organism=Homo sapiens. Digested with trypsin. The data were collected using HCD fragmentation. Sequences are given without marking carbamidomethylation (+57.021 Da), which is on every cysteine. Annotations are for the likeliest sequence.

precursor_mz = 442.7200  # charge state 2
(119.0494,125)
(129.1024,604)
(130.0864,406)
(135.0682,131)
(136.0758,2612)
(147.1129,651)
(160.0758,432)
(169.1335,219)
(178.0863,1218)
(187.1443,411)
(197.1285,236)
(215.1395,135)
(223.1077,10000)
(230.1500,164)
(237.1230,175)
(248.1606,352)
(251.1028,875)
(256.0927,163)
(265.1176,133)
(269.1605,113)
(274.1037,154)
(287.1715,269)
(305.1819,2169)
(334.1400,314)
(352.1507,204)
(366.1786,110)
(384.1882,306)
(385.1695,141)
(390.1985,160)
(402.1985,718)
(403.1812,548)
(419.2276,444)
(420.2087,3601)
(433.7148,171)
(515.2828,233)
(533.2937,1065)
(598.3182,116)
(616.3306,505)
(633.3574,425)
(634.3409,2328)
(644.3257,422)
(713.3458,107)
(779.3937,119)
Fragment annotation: {"129.1024": "y1-H2O+", "130.0864": "y1-NH3+", "136.0758": "Imm-Y", "147.1129": "y1+", "187.1443": "internal TL-CO", "197.1285": "internal TL-H2O", "215.1395": "internal TL", "223.1077": "a2+", "230.1500": "y2-H2O+", "237.1230": "internal YT-CO", "248.1606": "y2+", "251.1028": "b2+", "256.0927": "internal N(deam)GT-H2O", "265.1176": "internal YT", "274.1037": "internal N(deam)GT", "287.1715": "y3-H2O+", "305.1819": "y3+", "334.1400": "b3-H2O+", "352.1507": "b3+", "390.1985": "y7-H2O++", "402.1985": "y4-H2O+", "403.1812": "y4-NH3+", "420.2087": "y4+", "433.7148": "parent-H2O++", "515.2828": "y5-H2O+", "533.2937": "y5+", "616.3306": "y6-H2O+", "634.3409": "y6+", "779.3937": "y7-H2O+"}
Best candidate: SYTLN(deam)GTK
Reliability: confident
Also possible: none
Elemental formula: C38H61N9O15; Bond coverage: 6 of 7; Source protein: Glutaryl-CoA dehydrogenase, mitochondrial (GCDH, Q92947)